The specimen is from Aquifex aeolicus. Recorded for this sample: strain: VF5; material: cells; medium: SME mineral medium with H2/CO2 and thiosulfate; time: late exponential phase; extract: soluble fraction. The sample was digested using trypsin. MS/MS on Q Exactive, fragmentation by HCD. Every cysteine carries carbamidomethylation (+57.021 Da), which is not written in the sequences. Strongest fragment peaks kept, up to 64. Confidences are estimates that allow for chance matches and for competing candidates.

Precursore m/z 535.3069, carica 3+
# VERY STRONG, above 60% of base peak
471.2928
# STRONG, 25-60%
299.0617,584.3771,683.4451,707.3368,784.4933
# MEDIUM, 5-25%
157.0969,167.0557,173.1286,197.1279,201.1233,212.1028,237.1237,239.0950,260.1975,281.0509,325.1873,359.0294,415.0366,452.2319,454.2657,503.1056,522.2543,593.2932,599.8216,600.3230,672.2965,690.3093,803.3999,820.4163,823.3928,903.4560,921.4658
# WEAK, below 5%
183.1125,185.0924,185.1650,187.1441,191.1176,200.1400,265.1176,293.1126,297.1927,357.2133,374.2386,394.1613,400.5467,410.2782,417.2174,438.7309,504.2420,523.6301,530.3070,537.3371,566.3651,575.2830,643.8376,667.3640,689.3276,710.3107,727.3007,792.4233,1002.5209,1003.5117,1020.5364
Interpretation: KTYEANLTVLPNIK (prob. 99%)
Modifications: none; Formula: C73H122N18O22; Monoisotopic mass: 1602.8981 Da; Mass error: +0.5 ppm; Share of listed intensity explained: 69%; Protein: Glycosidase (aq_1142, O67215); Position in protein: 96-109; Organism: Aquifex aeolicus; Residues the ladder does not order: K1-E4, I13-K14
Assigned peaks: 260.1975 is y2; 374.2386 is y3; 471.2928 is y4; 584.3771 is y5; 683.4451 is y6; 784.4933 is y7; 522.2543 is b4; 593.2932 is b5; 707.3368 is b6; 820.4163 is b7; 921.4658 is b8; 1020.5364 is b9; 357.2133 is y3-17; 454.2657 is y4-17; 504.2420 is b4-18; 575.2830 is b5-18; 689.3276 is b6-18; 690.3093 is b6-17; 803.3999 is b7-17; 903.4560 is b8-18; 452.2319 is b8-18^2+; 1002.5209 is b9-18; 1003.5117 is b9-17; 792.4233 is a7; 173.1286 is internal TV-28; 183.1125 is internal TV-18; 201.1233 is internal TV; 212.1028 is internal PN; 237.1237 is internal TY-28; 265.1176 is internal TY; 293.1126 is internal YE; 325.1873 is internal LPN; 394.1613 is internal TYE